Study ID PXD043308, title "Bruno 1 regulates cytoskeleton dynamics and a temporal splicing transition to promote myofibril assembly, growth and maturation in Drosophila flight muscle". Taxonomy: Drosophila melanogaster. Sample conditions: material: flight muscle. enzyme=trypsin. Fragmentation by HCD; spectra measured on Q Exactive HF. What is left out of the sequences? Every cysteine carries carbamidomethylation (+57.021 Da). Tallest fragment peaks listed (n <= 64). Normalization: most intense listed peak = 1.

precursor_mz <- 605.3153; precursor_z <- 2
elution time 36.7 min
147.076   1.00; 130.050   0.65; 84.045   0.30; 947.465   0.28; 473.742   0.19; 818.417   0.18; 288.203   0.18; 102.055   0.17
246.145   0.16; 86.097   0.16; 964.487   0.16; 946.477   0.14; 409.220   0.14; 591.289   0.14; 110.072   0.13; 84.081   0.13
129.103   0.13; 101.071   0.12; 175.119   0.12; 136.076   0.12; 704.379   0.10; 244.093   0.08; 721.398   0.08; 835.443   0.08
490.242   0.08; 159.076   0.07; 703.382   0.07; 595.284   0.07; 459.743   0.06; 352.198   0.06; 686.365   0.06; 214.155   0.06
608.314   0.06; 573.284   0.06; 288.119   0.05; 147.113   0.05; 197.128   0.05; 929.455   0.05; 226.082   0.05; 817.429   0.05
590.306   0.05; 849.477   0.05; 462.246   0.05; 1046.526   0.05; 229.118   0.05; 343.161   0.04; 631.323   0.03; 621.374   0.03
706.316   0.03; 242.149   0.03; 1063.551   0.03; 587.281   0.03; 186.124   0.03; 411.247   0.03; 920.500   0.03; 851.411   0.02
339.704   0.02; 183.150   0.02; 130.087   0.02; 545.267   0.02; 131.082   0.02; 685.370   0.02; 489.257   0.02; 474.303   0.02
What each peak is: imm. E-H2O 84.045, imm. L/I 86.097, a1 101.071, imm. E 102.055, imm. H 110.072, y1-NH3 130.050, y1 147.076, a2 214.155, int NE-H2O 226.082, y2-NH3 229.118, b2 242.149, int NE 244.093, y2 246.145, int NEV 343.161, b3-H2O 352.198, b7-H2O 2+ 409.220, b8-H2O 2+ 473.742, b4-H2O 489.257, b4-NH3 490.242, b5-H2O 590.306, b5-NH3 591.289, b5 608.314, b6-H2O 703.382, b6-NH3 704.379, b6 721.398, b7-H2O 817.429, b7-NH3 818.417, b7 835.443, b8-H2O 946.477, b8-NH3 947.465, b8 964.487, b9-NH3 1046.526, b9 1063.551
Matches: {"QLQHTLNEVQ": "99%"}
PTMs: none
Molecular formula: C51H84N16O18
Precursor error: +0.9 ppm
Intensity explained: 75%
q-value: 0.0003
Observed mass: 1208.616 Da